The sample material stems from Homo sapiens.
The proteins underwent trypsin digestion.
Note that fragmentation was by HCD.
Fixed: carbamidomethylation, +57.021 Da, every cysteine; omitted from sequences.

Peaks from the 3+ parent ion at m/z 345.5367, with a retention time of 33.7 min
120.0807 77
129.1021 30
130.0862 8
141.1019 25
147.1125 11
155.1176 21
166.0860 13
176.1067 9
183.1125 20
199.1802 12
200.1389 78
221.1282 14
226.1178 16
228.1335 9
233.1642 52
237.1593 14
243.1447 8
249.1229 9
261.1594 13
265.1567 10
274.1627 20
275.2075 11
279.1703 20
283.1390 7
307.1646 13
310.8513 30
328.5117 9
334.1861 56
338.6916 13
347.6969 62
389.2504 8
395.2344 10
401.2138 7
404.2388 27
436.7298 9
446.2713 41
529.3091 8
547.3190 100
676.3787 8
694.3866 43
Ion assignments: y1 (147.11), y2 (275.21), y3 (389.25), y4 (446.27), y5 (547.32), y5^2 (274.16), y6 (694.39), y6^2 (347.70), y7^2 (404.24), b2 (228.13), y1-H2O (129.10), y1-NH3 (130.09), y5-H2O (529.31), y5-H2O^2 (265.16), y6-H2O (676.38), y6-H2O^2 (338.69), y7-H2O^2 (395.23), a2 (200.14), int(FT-CO) (221.13), int(LF-CO) (233.16), int(NK) (243.14), int(FT) (249.12), int(LF) (261.16), int(TGNK) (401.21), imm F (120.08)
Assignment: NILFTGNKK [99%]
Modifications: none; Molecular formula: C47H79N13O13; Share of listed intensity explained: 71%; Bonds covered: 7 of 8; From protein: Aftiphilin (AFTPH, Q6ULP2); Protein positions: 737-745; Neutral mass: 1033.588 Da; Order not shown by the fragments: N1-I2